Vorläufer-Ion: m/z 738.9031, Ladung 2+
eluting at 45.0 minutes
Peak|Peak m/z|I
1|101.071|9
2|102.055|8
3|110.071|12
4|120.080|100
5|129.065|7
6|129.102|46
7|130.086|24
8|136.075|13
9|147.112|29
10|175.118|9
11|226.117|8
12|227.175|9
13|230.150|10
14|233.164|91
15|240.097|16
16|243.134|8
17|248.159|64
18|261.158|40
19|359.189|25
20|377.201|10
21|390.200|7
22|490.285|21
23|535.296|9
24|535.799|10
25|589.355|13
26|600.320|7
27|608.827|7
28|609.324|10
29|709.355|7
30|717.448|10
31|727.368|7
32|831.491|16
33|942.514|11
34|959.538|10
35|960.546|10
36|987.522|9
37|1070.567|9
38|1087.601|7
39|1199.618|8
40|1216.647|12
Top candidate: FLEQQNKVLETK
Confidence: 0.99
PTMs: none
Monoisotopic mass: 1475.7984 Da
Mass error: -4.6 ppm
Intensity explained: 87%
Bonds covered: 10 of 11
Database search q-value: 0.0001
Order not fixed by the main ion series: F1-L2
Labelled peaks:
  120.080 imm. F
  233.164 a2
  248.159 y2
  129.102 y1-H2O
  261.158 b2
  147.112 y1
  359.189 y3-H2O
  130.086 y1-NH3
  490.285 y4
  831.491 y7
  589.355 y5
  1216.647 y10
  942.514 y8-NH3
  377.201 y3
  717.448 y6
  535.799 y9-H2O++ isotope
  230.150 y2-H2O
  609.324 y10++ isotope
  960.546 y8 isotope
  959.538 y8
  101.071 imm. Q
  535.296 y9-H2O++
  987.522 b8
  102.055 imm. E
  243.134 int(LE)
  1199.618 y10-NH3
  600.320 y10-NH3++
  608.827 y10++
  390.200 b3
  1087.601 y9

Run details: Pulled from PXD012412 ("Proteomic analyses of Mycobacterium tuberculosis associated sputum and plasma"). The study covers Mycobacterium tuberculosis and Homo sapiens. Proteins digested by filter-aided sample preparation (FASP) with trypsin; shotgun LC-MS/MS on an Ultimate 3000 nano-LC coupled to a Q Exactive mass spectrometer, data-dependent acquisition. The sample: extract: FASP tryptic digest. Digestion protease: trypsin. The peptide ions were fragmented by HCD; the mass spectrometer was Q Exactive.